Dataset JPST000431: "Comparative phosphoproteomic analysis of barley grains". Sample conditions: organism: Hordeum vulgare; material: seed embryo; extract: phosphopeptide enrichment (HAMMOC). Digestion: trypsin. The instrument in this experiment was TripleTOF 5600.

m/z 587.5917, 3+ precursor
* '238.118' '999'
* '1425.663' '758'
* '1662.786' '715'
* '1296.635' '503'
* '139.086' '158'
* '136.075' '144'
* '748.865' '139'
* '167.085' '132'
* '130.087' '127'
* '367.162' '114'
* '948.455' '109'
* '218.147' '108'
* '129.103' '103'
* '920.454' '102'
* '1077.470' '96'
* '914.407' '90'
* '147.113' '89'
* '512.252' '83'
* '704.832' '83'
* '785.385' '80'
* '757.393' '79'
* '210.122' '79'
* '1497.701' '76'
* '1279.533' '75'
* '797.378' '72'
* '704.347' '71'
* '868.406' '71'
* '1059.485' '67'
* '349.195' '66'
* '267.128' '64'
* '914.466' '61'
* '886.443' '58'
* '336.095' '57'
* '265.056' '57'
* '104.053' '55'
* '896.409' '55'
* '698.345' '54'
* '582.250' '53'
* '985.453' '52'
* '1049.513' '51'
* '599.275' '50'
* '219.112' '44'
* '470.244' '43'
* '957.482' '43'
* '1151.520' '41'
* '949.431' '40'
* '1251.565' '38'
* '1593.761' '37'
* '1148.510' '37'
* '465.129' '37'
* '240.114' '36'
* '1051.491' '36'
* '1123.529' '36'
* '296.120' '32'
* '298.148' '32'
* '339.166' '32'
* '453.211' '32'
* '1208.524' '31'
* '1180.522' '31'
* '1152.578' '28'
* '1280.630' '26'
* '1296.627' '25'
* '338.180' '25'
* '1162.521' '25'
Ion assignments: 104.053 -> immonium M; 129.103 -> y1-18; 130.087 -> y1-17; 136.075 -> immonium Y; 147.113 -> y1; 167.085 -> b2-98; 218.147 -> y2; 238.118 -> b3-98; 265.056 -> b2; 336.095 -> b3; 349.195 -> y3; 367.162 -> b4-98; 465.129 -> b4; 512.252 -> y4; 599.275 -> int PTRDE; 698.345 -> y6; 704.832 -> y12-17(2+); 748.865 -> y13(2+); 797.378 -> y14(2+); 1151.520 -> b11-98; 1296.627 -> y11; 1425.663 -> y12; 1593.761 -> y14
Candidate: S(ph)PAEPTRDESVYMAK
Match probability: 0.99
Modifications: phosphorylation on S1
Precursor error: +2.5 ppm
Cleavages seen: 9 of 14
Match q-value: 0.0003
Precursor neutral mass: 1759.753 Da